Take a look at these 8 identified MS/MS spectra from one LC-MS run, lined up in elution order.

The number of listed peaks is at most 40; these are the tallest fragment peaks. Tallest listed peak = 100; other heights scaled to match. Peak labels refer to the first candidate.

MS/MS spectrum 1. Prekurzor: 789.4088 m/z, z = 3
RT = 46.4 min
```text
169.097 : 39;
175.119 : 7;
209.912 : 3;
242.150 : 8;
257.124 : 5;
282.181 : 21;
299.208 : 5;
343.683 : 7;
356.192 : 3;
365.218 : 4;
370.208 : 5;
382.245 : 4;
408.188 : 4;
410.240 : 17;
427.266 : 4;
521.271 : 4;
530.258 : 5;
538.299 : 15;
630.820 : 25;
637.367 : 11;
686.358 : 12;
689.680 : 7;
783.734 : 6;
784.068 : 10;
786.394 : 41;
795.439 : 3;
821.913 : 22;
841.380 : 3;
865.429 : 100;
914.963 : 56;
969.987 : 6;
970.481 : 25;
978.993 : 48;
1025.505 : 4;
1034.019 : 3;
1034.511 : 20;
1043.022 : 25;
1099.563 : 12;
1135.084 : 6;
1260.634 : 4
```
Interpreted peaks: 169.097 (b2) | 175.119 (y1) | 242.150 (int. LQ) | 257.124 (int. QQ) | 282.181 (b3) | 343.683 (y5 2+) | 356.192 (int. QQV) | 370.208 (int. LQQ) | 382.245 (a4) | 410.240 (b4) | 521.271 (b5-NH3) | 530.258 (y4) | 538.299 (b5) | 630.820 (y11 2+) | 637.367 (b6) | 686.358 (y5) | 783.734 (precursor-NH3 3+) | 784.068 (precursor-NH3 3+ 13C) | 786.394 (y14 2+) | 795.439 (b8) | 821.913 (y15 2+) | 841.380 (y7-NH3) | 865.429 (y16 2+) | 914.963 (y17 2+) | 969.987 (y18-H2O 2+) | 970.481 (y18-NH3 2+) | 978.993 (y18 2+) | 1025.505 (y9-NH3) | 1034.019 (y19-H2O 2+) | 1034.511 (y19-NH3 2+) | 1043.022 (y19 2+) | 1099.563 (y20 2+) | 1135.084 (y21 2+) | 1260.634 (y11)
Candidates, best first: {"PALQQVSAPVDFAALGDRPEER": "99%"}
Formula: C103H164N30O34 | Taxon: Cupriavidus necator

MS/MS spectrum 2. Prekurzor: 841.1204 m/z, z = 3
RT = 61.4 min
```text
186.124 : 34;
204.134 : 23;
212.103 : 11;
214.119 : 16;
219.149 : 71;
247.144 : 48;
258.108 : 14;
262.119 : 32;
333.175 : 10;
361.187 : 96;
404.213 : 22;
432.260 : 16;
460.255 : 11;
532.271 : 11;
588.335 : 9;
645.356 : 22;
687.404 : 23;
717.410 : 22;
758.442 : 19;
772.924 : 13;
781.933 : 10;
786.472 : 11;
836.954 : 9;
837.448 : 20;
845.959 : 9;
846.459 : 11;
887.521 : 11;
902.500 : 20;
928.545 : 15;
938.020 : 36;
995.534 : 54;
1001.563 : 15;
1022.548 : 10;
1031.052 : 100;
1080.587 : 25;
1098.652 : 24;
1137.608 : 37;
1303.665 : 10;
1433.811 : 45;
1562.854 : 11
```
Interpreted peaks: 186.124 (y2-H2O) | 204.134 (y2) | 214.119 (int. NV) | 219.149 (a2) | 247.144 (b2) | 258.108 (int. QE) | 262.119 (int. FN) | 333.175 (y3) | 361.187 (b3) | 404.213 (y4) | 432.260 (a4) | 460.255 (b4) | 532.271 (y5) | 645.356 (y6) | 717.410 (y14 2+) | 758.442 (y7) | 772.924 (y15-H2O 2+) | 781.933 (y15 2+) | 836.954 (y16-H2O 2+) | 837.448 (y16-NH3 2+) | 845.959 (y16 2+) | 846.459 (y16 2+ 13C) | 902.500 (y17 2+) | 928.545 (y9) | 938.020 (y18 2+) | 995.534 (y19 2+) | 1022.548 (y20-NH3 2+) | 1031.052 (y20 2+) | 1080.587 (y21 2+) | 1098.652 (y11) | 1137.608 (y22 2+) | 1433.811 (y14) | 1562.854 (y15)
Candidates, best first: {"VFNVADALQEPTHGIAVILQAEGK picked at isotope +1": "99%"}
Formula: C113H182N30O35 | Taxon: Cupriavidus necator

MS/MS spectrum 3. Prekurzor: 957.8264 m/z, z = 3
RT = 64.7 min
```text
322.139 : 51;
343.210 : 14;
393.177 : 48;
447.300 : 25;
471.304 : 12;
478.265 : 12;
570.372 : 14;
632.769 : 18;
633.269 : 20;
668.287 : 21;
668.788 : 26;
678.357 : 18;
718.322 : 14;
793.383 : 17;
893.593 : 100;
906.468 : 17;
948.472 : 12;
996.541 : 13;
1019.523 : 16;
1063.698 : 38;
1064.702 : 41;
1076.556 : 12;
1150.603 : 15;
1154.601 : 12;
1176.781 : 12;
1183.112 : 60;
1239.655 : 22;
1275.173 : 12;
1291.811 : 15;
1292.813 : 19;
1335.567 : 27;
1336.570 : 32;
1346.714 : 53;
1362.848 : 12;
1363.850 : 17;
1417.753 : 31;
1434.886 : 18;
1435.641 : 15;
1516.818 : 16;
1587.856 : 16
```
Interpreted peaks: 322.139 (b3) | 393.177 (b4) | 678.357 (y5) | 793.383 (y6) | 906.468 (y7) | 996.541 (y18 2+) | 1076.556 (y19 2+) | 1150.603 (y9) | 1154.601 (y21 2+) | 1183.112 (y22 2+) | 1239.655 (y23 2+) | 1346.714 (y11) | 1417.753 (y12) | 1516.818 (y13) | 1587.856 (y14)
Candidates, best first: {"TGYAIGGVC(+57.02)PIGHAVAPVMLLDQDLFR picked at isotope +1": "99%"}
Formula: C129H204N34O36S2 | Taxon: Cupriavidus necator

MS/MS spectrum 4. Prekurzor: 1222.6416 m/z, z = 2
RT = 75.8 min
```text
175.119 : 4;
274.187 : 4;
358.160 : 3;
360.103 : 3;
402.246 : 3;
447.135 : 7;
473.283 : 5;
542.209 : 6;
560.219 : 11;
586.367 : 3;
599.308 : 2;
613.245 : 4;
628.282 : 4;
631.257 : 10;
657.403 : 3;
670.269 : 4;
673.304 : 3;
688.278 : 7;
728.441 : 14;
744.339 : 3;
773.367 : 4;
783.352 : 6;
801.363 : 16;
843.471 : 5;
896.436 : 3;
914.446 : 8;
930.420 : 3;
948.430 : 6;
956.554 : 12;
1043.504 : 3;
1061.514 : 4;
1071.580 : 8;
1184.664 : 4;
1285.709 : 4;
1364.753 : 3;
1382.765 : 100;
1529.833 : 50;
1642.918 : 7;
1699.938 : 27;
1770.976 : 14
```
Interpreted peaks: 175.119 (y1) | 274.187 (y2) | 358.160 (int. EDL) | 360.103 (int. DED) | 402.246 (y3) | 447.135 (int. SDED) | 473.283 (y4) | 542.209 (b5-H2O) | 560.219 (b5) | 586.367 (y5) | 657.403 (y6) | 673.304 (b6) | 728.441 (y7) | 744.339 (b7) | 773.367 (a8) | 783.352 (b8-H2O) | 801.363 (b8) | 843.471 (y8) | 896.436 (b9-H2O) | 914.446 (b9) | 956.554 (y9) | 1043.504 (b10-H2O) | 1061.514 (b10) | 1071.580 (y10) | 1184.664 (y11) | 1285.709 (y12) | 1364.753 (y13-H2O) | 1382.765 (y13) | 1529.833 (y14) | 1642.918 (y15) | 1699.938 (y16) | 1770.976 (y17)
Candidates, best first: {"ISDEDLAGLFPTLDIDAALAQVR picked at isotope +1": "99%"}
Formula: C108H175N27O37 | Taxon: Cupriavidus necator

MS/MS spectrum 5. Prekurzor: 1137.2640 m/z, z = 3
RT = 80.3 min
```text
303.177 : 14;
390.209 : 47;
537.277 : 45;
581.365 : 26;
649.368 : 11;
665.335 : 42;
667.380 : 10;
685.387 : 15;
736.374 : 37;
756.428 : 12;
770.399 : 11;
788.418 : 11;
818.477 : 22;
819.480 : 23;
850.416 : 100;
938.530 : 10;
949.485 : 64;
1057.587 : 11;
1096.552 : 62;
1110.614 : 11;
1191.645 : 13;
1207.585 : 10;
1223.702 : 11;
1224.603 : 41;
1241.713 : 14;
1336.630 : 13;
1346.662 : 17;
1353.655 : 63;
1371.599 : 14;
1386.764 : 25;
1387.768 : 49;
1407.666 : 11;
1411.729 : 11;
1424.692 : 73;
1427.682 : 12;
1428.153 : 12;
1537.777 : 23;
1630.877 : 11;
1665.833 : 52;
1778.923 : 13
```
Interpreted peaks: 303.177 (y2) | 390.209 (y3) | 537.277 (y4) | 665.335 (y5) | 667.380 (b8-H2O) | 685.387 (b8) | 736.374 (y6) | 756.428 (b9) | 850.416 (y7) | 938.530 (b11-H2O) | 949.485 (y8) | 1057.587 (b12) | 1096.552 (y9) | 1110.614 (b13-H2O) | 1207.585 (y10-NH3) | 1223.702 (b14-H2O) | 1224.603 (y10) | 1241.713 (b14) | 1336.630 (y11-NH3) | 1353.655 (y11) | 1407.666 (y12-NH3) | 1424.692 (y12) | 1537.777 (y13) | 1630.877 (b18) | 1665.833 (y15) | 1778.923 (y16)
Candidates, best first: {"GLLGSTGVASLTALSSSQIGALAEQFVNAQFSQR picked at isotope +1": "99%"}
Formula: C148H242N42O50 | Taxon: Cupriavidus necator

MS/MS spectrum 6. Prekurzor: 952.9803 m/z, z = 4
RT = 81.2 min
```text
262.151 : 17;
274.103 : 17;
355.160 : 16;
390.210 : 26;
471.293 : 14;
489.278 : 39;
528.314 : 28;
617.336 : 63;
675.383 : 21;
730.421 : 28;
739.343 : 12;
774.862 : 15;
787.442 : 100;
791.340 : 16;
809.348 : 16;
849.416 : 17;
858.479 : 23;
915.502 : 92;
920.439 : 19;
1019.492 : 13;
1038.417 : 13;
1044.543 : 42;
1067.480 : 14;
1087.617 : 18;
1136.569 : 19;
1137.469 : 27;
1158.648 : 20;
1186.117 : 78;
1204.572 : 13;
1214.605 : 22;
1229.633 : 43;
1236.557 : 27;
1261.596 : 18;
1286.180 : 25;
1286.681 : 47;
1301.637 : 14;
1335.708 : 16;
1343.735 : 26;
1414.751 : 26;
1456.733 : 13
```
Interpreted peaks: 262.151 (y2) | 274.103 (b3) | 355.160 (b4-H2O) | 390.210 (y3) | 489.278 (y4) | 617.336 (y5) | 730.421 (y6) | 787.442 (y7) | 791.340 (b7-H2O) | 809.348 (b7) | 858.479 (y8) | 915.502 (y9) | 1038.417 (b10) | 1044.543 (y10) | 1186.117 (y21 2+) | 1229.633 (y22 2+) | 1236.557 (b12) | 1286.180 (y23 2+) | 1286.681 (y12) | 1335.708 (y24 2+)
Candidates, best first: {"DGTVC(+57.02)YIGN(+0.98)GVVLSPEALFREIEELEGAGLQVQSR picked at isotope +2": "90%"}
Formula: C165H264N44O57S | Taxon: Cupriavidus necator

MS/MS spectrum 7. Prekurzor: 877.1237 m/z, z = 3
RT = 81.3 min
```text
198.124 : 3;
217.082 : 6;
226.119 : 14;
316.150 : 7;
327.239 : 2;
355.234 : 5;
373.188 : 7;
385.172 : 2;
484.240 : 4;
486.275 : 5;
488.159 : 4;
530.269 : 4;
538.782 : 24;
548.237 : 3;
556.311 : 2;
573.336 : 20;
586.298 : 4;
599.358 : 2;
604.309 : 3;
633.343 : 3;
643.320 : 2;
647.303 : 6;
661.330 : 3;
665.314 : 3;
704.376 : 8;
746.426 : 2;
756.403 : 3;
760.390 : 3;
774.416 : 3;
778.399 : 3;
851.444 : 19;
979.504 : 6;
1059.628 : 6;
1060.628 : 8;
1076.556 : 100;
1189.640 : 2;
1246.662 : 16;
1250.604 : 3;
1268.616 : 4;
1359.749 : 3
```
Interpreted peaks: 198.124 (int. PQ-CO) | 217.082 (b2) | 226.119 (int. PQ) | 316.150 (b3) | 355.234 (int. AIGI) | 373.188 (int. PQF) | 486.275 (int. IPQF) | 530.269 (y9-NH3 2+) | 538.782 (y9 2+) | 548.237 (b5-H2O) | 556.311 (y5-NH3) | 573.336 (y5) | 647.303 (b6-H2O) | 665.314 (b6) | 704.376 (y6) | 760.390 (b7-H2O) | 778.399 (b7) | 851.444 (y7) | 979.504 (y8) | 1076.556 (y9) | 1189.640 (y10) | 1246.662 (y11) | 1250.604 (b13-H2O) | 1268.616 (b13) | 1359.749 (y12)
Candidates, best first: {"TDVYSVLGSFAGAIGIPQFMPTSLR picked at isotope +2": "99%"}
Formula: C120H187N29O35S | Taxon: Cupriavidus necator

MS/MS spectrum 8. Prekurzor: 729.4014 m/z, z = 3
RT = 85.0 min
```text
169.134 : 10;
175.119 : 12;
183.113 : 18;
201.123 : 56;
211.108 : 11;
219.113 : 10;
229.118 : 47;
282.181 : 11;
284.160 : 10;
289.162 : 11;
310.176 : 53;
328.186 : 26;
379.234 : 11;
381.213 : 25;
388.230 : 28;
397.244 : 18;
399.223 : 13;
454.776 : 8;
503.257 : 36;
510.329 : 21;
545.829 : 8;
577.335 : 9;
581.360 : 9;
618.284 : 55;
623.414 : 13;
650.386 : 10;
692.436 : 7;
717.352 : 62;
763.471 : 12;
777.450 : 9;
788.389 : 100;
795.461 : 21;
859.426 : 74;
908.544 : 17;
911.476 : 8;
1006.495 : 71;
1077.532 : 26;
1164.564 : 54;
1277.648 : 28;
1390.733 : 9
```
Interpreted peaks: 175.119 (y1) | 201.123 (a2) | 211.108 (b2-H2O) | 219.113 (int. AF) | 229.118 (b2) | 284.160 (int. PVS) | 289.162 (y2) | 310.176 (b3-H2O) | 328.186 (b3) | 381.213 (b4-H2O) | 388.230 (y3) | 397.244 (int. PVSL) | 399.223 (b4) | 503.257 (y4) | 510.329 (int. PVSLI) | 577.335 (b6-H2O) | 618.284 (y5) | 623.414 (int. PVSLII) | 717.352 (y6) | 777.450 (b8-H2O) | 788.389 (y7) | 795.461 (b8) | 859.426 (y8) | 908.544 (b9) | 1006.495 (y9) | 1077.532 (y10) | 1164.564 (y11) | 1277.648 (y12) | 1390.733 (y13)
Candidates, best first: {"EVVAPVSLIISAFAAVDDVNR picked at isotope +1": "99%"}
Formula: C98H161N25O31 | Taxon: Cupriavidus necator

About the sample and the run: This one is from Cupriavidus necator H16. Bead-beating lysis in urea/TEAB, DTT reduction, chloroacetamide alkylation, Lys-C and trypsin digestion, SPE cleanup; nanoLC C18 (50 cm) 90 min gradient on Q Exactive HF, data-dependent top-8 acquisition, label-free. The protease used was trypsin. Acquisition details: instrument Q Exactive HF, fragmentation HCD.